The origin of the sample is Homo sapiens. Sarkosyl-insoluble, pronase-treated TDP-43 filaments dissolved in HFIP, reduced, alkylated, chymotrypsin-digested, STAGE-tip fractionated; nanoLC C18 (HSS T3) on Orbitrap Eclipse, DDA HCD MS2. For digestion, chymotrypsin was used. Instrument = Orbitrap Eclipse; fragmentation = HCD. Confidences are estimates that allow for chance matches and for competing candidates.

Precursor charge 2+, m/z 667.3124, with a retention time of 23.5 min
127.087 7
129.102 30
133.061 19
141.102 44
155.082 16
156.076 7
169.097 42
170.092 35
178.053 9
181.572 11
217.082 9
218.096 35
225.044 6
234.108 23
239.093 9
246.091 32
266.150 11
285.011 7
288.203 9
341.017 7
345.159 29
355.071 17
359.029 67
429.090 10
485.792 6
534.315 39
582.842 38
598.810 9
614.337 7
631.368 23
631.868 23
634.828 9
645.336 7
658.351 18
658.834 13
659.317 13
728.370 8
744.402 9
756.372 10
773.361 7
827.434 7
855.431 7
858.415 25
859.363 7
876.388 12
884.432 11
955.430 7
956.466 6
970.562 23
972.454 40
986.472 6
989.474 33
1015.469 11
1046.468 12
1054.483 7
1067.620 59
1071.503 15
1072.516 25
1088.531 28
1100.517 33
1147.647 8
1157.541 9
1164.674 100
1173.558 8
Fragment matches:
y1: 133.061
y2: 234.108
y7: 876.388
y8: 989.474
y9: 1088.531
b2: 246.091
b3: 345.159
b5: 614.337
b7: 858.415
b8: 972.454
b9: 1100.517
y2-NH3: 217.082
y7-NH3: 859.363
y9-NH3: 1071.503
b8-NH3: 955.430
a2: 218.096
a9: 1072.516
Best match: NMVIREDNQTN
Estimated confidence: secure
Mods: none; Calculated monoisotopic mass: 1332.6092 Da; Precursor error: +0.8 ppm; Bond coverage: 8 of 10; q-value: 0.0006; Species: Homo sapiens; Precursor neutral mass: 1332.610 Da; Specificity: one end was not made by the enzyme